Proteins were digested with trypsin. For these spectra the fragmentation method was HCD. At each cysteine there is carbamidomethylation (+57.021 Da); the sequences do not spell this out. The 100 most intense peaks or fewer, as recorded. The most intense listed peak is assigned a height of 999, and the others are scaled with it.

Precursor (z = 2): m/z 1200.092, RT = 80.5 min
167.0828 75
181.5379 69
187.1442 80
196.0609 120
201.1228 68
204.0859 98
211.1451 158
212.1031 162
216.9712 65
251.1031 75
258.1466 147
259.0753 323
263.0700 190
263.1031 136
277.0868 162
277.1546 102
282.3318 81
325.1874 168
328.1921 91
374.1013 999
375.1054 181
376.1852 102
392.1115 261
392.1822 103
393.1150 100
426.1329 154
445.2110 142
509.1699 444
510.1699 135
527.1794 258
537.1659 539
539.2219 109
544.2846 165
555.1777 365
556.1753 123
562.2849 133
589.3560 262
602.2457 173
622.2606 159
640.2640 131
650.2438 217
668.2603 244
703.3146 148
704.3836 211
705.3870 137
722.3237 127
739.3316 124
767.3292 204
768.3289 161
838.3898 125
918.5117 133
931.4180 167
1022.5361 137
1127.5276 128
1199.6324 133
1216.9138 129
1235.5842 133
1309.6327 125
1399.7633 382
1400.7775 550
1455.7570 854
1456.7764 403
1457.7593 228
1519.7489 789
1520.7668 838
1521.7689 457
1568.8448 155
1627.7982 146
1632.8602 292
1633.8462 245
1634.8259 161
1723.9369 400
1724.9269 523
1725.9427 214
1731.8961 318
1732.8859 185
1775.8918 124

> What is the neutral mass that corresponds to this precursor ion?
2398.169 Da, i.e. (m/z − 1.00728) × 2.

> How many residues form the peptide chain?
The peptide has 20 residues.

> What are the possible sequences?
1) EM[+15.9949]DYIVLPIDM[+15.9949]ETIDTLVEK - very high

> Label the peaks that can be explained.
{"258.15": "y2-H2O", "259.08": "b2-H2O", "277.09": "b2", "374.10": "b3-H2O", "375.11": "b3-H2O isotope", "392.11": "b3", "392.18": "int DYI", "393.12": "b3 isotope", "426.13": "int M[+15.9949]DY", "527.18": "a4", "537.17": "b4-H2O", "539.22": "int M[+15.9949]DYI", "555.18": "b4", "589.36": "y5", "602.25": "int PIDM[+15.9949]E", "640.26": "a5", "650.24": "b5-H2O", "668.26": "b5", "704.38": "y6", "705.39": "y6 isotope", "739.33": "a6", "767.33": "b6", "768.33": "b6 isotope", "918.51": "y8", "1309.63": "y11", "1455.76": "y13-CH4SO", "1519.75": "y13", "1568.84": "y14-CH4SO", "1632.86": "y14", "1731.90": "y15", "1732.89": "y15 isotope"}

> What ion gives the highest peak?
The peak at m/z 374.1013 is b3-H2O: the first 3 residues (EMD), charge 1+ after loss of water.

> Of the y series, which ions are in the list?
y5, y6, y8, y11, y13, y14 and y15.

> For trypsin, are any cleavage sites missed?
No missed sites.